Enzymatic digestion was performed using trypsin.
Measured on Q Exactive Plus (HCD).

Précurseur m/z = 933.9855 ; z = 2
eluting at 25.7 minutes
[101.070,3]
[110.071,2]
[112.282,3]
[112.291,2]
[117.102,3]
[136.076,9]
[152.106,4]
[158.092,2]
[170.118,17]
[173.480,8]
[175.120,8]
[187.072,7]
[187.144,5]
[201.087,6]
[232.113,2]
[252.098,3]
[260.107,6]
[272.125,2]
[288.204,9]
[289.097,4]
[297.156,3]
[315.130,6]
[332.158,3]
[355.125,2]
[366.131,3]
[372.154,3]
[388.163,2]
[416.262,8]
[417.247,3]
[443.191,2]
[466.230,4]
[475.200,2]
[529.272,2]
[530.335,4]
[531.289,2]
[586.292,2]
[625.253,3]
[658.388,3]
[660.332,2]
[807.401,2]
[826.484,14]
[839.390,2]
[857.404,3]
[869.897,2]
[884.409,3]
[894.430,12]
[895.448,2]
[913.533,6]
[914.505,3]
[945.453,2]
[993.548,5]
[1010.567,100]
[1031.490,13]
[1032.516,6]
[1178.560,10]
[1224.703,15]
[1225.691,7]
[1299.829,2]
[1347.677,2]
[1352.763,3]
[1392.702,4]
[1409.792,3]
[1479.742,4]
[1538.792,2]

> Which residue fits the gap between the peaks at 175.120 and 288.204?
That is a gap of 113.084, so it matches leucine or isoleucine (L/I) (residue mass 113.084).

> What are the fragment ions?
imm(Q) 101.07, y1-NH3+ 158.09, y1+ 175.12, internal GE 187.07, b2+ 201.09, b3+ 272.13, y2+ 288.20, internal PAQ 297.16, internal EGQ 315.13, internal GEGQ 372.15, y3+ 417.25, y4+ 530.34, b7-H2O+ 625.25, y5+ 658.39, y7+ 826.48, b8-H2O+ 839.39, b8+ 857.40, y9-NH3+ 993.55, y9+ 1010.57, y10+ 1224.70, y11+ 1352.76, y12+ 1409.79

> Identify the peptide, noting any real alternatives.
AEAGEGQK(+86.04)PSPAQLELR
How sure: fairly high

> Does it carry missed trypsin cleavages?
Count: 0.